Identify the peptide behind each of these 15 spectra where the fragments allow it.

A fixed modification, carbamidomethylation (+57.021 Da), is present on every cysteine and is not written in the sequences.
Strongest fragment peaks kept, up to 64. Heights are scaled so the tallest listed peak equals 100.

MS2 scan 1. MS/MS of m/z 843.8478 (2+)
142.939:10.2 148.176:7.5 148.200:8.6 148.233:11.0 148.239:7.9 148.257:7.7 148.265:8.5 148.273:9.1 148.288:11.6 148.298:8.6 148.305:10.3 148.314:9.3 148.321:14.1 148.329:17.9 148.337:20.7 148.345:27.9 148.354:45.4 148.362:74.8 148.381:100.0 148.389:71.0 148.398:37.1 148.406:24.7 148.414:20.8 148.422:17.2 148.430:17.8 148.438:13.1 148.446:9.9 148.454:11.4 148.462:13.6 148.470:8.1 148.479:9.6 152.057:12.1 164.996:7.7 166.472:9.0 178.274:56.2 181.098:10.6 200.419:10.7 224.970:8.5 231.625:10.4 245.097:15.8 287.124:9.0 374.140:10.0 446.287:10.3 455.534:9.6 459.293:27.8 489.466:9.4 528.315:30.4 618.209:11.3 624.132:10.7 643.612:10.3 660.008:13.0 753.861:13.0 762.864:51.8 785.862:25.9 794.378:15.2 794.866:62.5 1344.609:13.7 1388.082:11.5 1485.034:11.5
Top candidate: unknown

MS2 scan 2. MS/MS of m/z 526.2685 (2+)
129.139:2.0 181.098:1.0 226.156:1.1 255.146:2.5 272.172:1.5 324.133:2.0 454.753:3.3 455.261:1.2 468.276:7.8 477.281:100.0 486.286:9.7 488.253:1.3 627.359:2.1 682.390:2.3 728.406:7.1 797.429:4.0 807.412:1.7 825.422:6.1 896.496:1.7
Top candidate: no reliable match

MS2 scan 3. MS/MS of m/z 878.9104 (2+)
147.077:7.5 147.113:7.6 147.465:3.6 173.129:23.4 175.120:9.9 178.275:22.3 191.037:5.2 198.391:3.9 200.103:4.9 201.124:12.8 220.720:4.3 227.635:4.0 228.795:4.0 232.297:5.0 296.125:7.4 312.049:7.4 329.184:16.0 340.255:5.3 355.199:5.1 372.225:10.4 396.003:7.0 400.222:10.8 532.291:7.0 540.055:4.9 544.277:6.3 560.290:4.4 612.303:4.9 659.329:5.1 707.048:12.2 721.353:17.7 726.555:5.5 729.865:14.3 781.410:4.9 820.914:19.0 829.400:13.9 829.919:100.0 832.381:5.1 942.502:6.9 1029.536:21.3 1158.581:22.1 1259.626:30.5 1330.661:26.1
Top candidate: SLQATESELRAS[Phospho]QEK (prob. 90%); or SLQATES[Phospho]ELRASQEK (prob. 5%)
The site of the modification is ambiguous.
Calculated monoisotopic mass: 1755.8040 Da
Order not shown by the fragments: S1-L2, T5-E14
Peak annotations for the first candidate: y1 147.11; a2 173.13; internal-QA 200.10; b2 201.12; b3 329.18; a4 372.23; b4 400.22; y5-H3PO4 544.28; b6-H2O 612.30; y13-H3PO4²⁺ 729.87; precursor-H3PO4²⁺ 829.92; y8-H3PO4 942.50; y9-H3PO4 1029.54; y10-H3PO4 1158.58; y11-H3PO4 1259.63; y12-H3PO4 1330.66

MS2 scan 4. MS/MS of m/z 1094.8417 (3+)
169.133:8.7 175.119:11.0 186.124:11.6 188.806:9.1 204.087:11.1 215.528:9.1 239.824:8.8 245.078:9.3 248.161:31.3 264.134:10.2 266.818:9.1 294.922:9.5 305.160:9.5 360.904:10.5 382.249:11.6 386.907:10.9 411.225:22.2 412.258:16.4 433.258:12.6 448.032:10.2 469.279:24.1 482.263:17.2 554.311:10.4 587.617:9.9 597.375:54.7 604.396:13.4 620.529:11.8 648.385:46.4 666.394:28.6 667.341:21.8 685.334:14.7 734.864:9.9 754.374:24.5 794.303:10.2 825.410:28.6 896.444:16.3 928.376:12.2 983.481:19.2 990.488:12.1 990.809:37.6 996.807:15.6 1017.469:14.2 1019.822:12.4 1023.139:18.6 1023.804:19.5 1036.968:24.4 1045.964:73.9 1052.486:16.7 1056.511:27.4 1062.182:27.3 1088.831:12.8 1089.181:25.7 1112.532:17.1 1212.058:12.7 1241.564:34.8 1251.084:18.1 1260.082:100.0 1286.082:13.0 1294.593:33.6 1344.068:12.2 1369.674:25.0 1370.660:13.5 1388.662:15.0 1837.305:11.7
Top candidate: KSPVGKS[Phospho]PPSTGSTYGSSQKEESAASGGAAYTK (prob. 70%); or KSPVGKSPPS[Phospho]TGSTYGSSQKEESAASGGAAYTK (prob. 5%)
The site of the modification is ambiguous.
Peak annotations for the first candidate: internal-GK 186.12; y2 248.16; internal-PVGK 382.25; y3 411.23; b4 412.26; b5 469.28; y4 482.26; b6 597.38; b7-H3PO4 666.39; y7 667.34; y14²⁺ 685.33; y8 754.37; y9 825.41; y10 896.44; y11 983.48; y31³⁺ 1023.14; precursor-H3PO4³⁺ 1062.18; precursor-H2O³⁺ 1088.83; precursor-NH3³⁺ 1089.18; y12 1112.53; y13 1241.56; y26-H2O²⁺ 1251.08; y26²⁺ 1260.08; y27-H3PO4²⁺ 1294.59; y14 1369.67; y14 isotope 1370.66

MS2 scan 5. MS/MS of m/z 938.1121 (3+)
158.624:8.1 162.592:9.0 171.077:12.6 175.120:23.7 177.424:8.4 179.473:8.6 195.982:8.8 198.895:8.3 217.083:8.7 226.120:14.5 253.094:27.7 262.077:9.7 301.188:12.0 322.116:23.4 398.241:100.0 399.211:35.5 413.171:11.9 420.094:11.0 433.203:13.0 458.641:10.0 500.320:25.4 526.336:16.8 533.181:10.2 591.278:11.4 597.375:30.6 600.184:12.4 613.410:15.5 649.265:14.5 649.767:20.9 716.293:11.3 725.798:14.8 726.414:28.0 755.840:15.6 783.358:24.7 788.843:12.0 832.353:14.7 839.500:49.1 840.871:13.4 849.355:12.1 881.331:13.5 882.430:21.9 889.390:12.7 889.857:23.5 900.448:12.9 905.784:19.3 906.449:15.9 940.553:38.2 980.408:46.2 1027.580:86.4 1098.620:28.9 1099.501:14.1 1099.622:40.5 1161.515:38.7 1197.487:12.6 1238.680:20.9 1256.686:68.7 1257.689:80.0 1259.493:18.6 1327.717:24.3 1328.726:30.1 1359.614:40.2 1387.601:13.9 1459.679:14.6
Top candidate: NQRPS[Phospho]SMVSETSTAGTASTLEAKPGPK (prob. 60%); or NQRPSS[Phospho]MVSETSTAGTASTLEAKPGPK (prob. 35%)
The site of the modification is ambiguous.
Peak annotations for the first candidate: internal-SE 217.08; y3 301.19; y4 398.24; b3 399.21; y5 526.34; y6 597.38; b11²⁺ 649.27; b11²⁺ isotope 649.77; y7 726.41; b7-H3PO4 783.36; y8 839.50; b16-NH3²⁺ 849.36; b7 881.33; b8-H3PO4 882.43; y9 940.55; b8 980.41; y10 1027.58; y11 1098.62; y13-H2O 1238.68; y13 1256.69; y13 isotope 1257.69; y14 1327.72; y14 isotope 1328.73

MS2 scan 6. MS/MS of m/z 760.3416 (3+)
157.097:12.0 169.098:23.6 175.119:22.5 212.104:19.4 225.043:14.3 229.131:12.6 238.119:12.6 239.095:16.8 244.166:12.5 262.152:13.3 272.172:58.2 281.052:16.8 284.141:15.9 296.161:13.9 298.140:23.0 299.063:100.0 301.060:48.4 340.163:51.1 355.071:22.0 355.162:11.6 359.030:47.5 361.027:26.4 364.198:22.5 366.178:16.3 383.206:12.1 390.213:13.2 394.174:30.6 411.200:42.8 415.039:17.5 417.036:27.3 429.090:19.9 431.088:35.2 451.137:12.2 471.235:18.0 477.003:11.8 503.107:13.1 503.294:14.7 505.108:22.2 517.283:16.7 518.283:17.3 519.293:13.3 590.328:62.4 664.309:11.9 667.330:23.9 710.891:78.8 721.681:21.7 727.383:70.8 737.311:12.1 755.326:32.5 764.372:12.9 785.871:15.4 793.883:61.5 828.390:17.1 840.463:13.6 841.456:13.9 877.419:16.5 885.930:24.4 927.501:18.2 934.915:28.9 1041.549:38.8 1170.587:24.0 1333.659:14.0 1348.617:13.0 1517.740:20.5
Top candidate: PGGQAPSS[Phospho]PSYENSLHSLQSR (prob. 95%)
Calculated monoisotopic mass: 2278.0016 Da
Order not shown by the fragments: P1-G3, P6-S8, P9-S10
Peak annotations: y1 175.12; b3 212.10; y2 262.15; b4 340.16; y6²⁺ 364.20; a5 383.21; y3 390.21; b5-NH3 394.17; b5 411.20; y4 503.29; y5 590.33; b8-H3PO4 664.31; y11²⁺ 667.33; y6 727.38; y14-H3PO4²⁺ 793.88; y7 840.46; y7 isotope 841.46; y16-H3PO4²⁺ 885.93; y8 927.50; y16²⁺ 934.92; y9 1041.55; y10 1170.59; y11 1333.66; y13 1517.74

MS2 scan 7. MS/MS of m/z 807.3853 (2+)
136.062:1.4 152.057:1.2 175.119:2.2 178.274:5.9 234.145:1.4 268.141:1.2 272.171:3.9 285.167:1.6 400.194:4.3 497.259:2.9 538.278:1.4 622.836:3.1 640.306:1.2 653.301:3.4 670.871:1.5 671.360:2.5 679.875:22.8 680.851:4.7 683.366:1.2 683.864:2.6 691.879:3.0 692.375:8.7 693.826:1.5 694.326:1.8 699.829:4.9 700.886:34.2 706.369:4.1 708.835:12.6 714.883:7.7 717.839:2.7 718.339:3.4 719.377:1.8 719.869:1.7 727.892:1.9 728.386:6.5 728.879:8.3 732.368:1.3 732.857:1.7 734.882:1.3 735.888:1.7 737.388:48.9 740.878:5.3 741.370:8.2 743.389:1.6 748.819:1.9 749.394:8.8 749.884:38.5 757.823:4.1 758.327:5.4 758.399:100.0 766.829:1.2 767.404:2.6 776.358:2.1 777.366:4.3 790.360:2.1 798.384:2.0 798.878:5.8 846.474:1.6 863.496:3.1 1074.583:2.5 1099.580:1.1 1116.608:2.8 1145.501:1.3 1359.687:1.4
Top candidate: unidentified

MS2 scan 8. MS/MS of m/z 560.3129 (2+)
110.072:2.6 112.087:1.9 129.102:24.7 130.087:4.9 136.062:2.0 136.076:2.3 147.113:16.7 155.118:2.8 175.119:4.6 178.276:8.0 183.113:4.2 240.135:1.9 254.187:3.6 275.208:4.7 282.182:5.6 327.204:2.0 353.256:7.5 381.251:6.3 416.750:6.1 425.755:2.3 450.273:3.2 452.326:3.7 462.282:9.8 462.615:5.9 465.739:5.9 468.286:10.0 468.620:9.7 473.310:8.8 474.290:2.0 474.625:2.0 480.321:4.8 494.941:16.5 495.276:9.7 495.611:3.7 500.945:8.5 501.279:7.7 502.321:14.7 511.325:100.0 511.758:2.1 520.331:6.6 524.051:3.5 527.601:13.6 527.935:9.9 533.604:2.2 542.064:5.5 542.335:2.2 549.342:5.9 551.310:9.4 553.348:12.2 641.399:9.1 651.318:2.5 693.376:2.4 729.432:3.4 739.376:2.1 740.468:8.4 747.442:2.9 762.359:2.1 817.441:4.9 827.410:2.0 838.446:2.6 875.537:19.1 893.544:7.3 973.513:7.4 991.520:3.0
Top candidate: no confident match

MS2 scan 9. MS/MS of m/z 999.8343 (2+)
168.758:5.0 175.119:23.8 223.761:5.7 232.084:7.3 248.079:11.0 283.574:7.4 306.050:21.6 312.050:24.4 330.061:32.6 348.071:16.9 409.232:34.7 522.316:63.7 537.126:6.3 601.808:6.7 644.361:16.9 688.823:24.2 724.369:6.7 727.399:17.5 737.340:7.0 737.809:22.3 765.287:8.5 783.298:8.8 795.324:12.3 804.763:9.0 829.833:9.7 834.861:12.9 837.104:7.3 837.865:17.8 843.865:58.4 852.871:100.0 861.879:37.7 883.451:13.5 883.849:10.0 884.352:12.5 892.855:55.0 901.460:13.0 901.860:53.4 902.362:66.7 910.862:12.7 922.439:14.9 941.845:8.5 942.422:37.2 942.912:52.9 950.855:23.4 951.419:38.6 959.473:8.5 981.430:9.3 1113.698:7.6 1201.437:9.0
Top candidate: no reliable match

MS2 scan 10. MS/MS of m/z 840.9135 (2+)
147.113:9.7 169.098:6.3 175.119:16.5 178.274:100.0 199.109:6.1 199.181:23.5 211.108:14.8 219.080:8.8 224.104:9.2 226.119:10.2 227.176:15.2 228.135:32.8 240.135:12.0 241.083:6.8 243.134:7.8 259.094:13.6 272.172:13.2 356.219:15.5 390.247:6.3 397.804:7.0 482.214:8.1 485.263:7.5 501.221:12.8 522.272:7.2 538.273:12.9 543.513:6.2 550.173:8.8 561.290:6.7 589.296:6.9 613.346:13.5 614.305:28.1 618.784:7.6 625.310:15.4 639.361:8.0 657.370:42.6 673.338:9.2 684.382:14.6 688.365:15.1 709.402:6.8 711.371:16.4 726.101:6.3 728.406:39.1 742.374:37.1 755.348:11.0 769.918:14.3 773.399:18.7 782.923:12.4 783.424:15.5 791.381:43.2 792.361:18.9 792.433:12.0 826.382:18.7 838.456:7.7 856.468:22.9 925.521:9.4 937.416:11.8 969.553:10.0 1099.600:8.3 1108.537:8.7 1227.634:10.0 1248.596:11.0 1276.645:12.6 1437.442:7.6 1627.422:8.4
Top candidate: LLEEEIQAPTS[Phospho]SKR (prob. 65%); or LLEEEIQAPT[Phospho]SSKR (prob. 30%)
The site of the modification is ambiguous.
Peak annotations for the first candidate: y1 175.12; a2 199.18; b2 227.18; b3 356.22; y3 390.25; b4 485.26; internal-LEEE 501.22; b5 614.31; y6-H3PO4 657.37; y7-H3PO4 728.41; y6 755.35; y7 826.38; y8-H3PO4 856.47; y8-NH3 937.42; y9-H3PO4 969.55; y11-H3PO4 1227.63

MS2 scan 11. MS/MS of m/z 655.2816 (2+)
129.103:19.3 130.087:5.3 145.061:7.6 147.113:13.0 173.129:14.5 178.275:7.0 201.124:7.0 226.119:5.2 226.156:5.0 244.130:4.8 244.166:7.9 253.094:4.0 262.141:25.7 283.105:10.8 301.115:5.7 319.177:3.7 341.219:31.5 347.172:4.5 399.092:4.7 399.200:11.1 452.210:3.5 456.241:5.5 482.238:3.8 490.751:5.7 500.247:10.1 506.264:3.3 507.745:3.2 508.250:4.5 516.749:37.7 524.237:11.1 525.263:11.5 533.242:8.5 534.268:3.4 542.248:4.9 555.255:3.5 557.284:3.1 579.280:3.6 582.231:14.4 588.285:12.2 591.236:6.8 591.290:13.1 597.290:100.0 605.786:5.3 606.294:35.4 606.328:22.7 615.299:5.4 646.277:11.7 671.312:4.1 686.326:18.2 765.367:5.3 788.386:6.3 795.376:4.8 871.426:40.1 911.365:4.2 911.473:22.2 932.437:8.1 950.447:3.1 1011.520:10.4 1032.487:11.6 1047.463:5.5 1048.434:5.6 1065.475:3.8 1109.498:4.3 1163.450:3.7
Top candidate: SGSS[Phospho]PKWTHDK (prob. 98%)
Calculated monoisotopic mass: 1308.5500 Da
Order not shown by the fragments: S1-G2, S3-S4, P5-K6
Peak annotations: y1-H2O 129.10; y1-NH3 130.09; b2 145.06; y1 147.11; y2-H2O 244.13; y2 262.14; b4-H3PO4 301.12; b4 399.09; y3 399.20; y7²⁺ 456.24; y4-H2O 482.24; y8-H3PO4²⁺ 490.75; y4 500.25; b10-H3PO4²⁺ 533.24; y9-H3PO4²⁺ 534.27; b10²⁺ 582.23; precursor-H3PO4²⁺ 606.29; precursor-H2O²⁺ 646.28; y5 686.33; internal-PKWTHD 765.37; b8 911.37; y7 911.47; b9-H3PO4 950.45; b9 1048.43; b10-H3PO4 1065.48; b10 1163.45

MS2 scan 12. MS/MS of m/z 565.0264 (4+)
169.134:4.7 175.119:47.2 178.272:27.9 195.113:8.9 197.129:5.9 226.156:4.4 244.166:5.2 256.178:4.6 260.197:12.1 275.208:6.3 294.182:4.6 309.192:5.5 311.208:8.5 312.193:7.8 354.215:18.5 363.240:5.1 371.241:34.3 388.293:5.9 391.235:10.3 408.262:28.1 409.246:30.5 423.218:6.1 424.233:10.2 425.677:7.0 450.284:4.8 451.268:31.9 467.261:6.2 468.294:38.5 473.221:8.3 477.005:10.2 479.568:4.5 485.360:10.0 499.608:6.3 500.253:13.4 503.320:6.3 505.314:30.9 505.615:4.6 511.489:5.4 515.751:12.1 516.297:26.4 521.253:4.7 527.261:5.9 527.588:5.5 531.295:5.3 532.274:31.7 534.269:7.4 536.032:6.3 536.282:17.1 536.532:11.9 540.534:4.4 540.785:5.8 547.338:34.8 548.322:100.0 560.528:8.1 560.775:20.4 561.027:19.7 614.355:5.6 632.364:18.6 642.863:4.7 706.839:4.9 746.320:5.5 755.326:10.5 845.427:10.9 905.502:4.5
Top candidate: no reliable match

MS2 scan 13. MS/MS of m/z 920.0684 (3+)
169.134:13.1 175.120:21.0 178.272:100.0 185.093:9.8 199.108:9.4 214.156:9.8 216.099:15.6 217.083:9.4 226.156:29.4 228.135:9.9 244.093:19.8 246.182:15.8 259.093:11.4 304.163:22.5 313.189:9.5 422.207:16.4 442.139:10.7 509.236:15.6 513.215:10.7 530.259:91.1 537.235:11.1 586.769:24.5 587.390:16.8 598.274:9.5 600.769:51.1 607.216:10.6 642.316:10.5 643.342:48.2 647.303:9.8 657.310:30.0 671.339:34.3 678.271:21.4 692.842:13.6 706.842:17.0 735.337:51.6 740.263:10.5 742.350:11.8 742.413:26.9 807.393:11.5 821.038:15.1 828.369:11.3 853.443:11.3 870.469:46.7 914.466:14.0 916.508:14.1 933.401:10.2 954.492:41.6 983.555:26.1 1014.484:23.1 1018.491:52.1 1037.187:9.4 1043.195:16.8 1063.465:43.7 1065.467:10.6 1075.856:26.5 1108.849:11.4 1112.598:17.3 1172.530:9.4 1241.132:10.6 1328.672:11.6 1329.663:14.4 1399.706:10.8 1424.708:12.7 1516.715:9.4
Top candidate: SSS[Phospho]PSVDTSTDSQASEEIQVLPEER (prob. 60%); or SS[Phospho]SPSVDTSTDSQASEEIQVLPEER (prob. 15%); or S[Phospho]SSPSVDTSTDSQASEEIQVLPEER (prob. 15%)
The site of the modification is ambiguous.
Peak annotations for the first candidate: y1 175.12; b3-H3PO4 244.09; y2 304.16; y4 530.26; b6-H2O 607.22; y5 643.34; y6 742.41; y7-NH3 853.44; y7 870.47; y8 983.56; y9 1112.60; y11 1328.67; y11 isotope 1329.66; y12 1399.71

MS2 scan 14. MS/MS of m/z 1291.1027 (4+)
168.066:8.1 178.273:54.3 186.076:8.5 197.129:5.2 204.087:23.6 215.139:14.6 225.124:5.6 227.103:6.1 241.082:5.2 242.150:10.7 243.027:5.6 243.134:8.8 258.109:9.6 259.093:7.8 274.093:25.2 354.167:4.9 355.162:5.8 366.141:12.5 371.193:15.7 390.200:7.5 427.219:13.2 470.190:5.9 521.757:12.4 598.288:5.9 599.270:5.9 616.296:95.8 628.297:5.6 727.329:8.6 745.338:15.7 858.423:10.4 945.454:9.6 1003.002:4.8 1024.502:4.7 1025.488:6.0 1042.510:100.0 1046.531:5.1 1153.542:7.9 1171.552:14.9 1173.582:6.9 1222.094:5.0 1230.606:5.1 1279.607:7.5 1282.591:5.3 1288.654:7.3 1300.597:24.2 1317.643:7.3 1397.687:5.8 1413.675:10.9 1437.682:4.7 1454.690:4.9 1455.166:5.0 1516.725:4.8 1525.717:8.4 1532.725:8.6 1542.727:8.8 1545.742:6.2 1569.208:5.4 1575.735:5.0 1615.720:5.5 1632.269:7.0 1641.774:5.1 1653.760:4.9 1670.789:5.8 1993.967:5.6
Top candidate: not identified

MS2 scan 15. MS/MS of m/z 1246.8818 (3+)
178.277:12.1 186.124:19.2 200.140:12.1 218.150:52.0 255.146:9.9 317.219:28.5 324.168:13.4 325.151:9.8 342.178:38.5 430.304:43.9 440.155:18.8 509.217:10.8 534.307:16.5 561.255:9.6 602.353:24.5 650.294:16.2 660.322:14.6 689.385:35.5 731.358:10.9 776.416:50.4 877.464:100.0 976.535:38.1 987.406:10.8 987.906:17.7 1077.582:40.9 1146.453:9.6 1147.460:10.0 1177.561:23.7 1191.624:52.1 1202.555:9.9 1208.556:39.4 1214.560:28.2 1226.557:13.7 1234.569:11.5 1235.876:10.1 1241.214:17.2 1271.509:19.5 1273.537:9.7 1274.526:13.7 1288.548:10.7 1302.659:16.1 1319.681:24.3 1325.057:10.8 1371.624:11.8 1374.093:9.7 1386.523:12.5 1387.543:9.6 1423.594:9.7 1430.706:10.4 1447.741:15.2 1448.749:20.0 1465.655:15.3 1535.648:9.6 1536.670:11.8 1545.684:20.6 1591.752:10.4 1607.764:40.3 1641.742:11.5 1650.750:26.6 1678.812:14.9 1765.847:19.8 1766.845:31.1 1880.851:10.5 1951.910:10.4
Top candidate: GKSS[Phospho]PICSTTGDDKLCADSACQQNTVTSSGDLVAK (prob. 75%); or GKS[Phospho]SPICSTTGDDKLCADSACQQNTVTSSGDLVAK (prob. 25%)
The site of the modification is ambiguous.
Peak annotations for the first candidate: b2 186.12; y2-H2O 200.14; y2 218.15; b3-H2O 255.15; y3 317.22; b4-H3PO4 342.18; y4 430.30; b4 440.16; y6 602.35; b6 650.29; y7 689.39; y8 776.42; y9 877.46; y10 976.54; b18²⁺ 987.41; b18²⁺ isotope 987.91; y11 1077.58; b21²⁺ 1146.45; y12 1191.62; y23²⁺ 1234.57; precursor-NH3³⁺ 1241.21; b12 1271.51; b13-H3PO4 1288.55; y13-NH3 1302.66; y13 1319.68; b13 1386.52; b13 isotope 1387.54; y14-NH3 1430.71; y14 1447.74; y14 isotope 1448.75; y29-NH3²⁺ 1536.67; y15 1607.76; y31-NH3²⁺ 1641.74; y16 1678.81; y17 1765.85; y17 isotope 1766.85; y19 1951.91

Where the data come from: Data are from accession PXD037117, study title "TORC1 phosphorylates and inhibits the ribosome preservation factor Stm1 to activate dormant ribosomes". Species in the dataset: Saccharomyces cerevisiae and Homo sapiens. Measured on Orbitrap Fusion Lumos.